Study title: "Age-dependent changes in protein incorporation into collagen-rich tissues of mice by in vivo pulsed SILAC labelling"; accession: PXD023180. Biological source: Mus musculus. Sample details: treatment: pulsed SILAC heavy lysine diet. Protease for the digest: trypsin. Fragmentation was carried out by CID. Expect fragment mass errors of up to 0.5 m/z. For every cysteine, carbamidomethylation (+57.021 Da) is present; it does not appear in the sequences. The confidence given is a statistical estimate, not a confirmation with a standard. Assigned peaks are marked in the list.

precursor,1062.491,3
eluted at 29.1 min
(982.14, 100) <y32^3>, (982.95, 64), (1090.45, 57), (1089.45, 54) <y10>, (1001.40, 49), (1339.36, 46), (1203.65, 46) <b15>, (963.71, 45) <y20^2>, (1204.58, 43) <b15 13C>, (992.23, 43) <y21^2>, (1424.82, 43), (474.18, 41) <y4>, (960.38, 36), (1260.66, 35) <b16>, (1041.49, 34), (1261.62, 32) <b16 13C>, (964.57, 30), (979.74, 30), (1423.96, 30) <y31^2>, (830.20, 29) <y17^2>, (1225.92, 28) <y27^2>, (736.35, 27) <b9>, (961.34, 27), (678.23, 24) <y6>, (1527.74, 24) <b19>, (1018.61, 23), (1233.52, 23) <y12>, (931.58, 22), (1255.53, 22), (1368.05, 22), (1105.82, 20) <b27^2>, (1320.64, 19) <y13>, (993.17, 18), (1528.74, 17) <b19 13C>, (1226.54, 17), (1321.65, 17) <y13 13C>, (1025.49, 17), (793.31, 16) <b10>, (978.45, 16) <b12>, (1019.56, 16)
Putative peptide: GGAGPP[Oxidation]GPEGGKGPAGPP[Oxidation]GPP[Oxidation]GASGSP[Oxidation]GLQGM[Oxidation]P[Oxidation]GER
Confidence: 35%
Competing matches: something else (65%)
Neutral mass: 3184.451 Da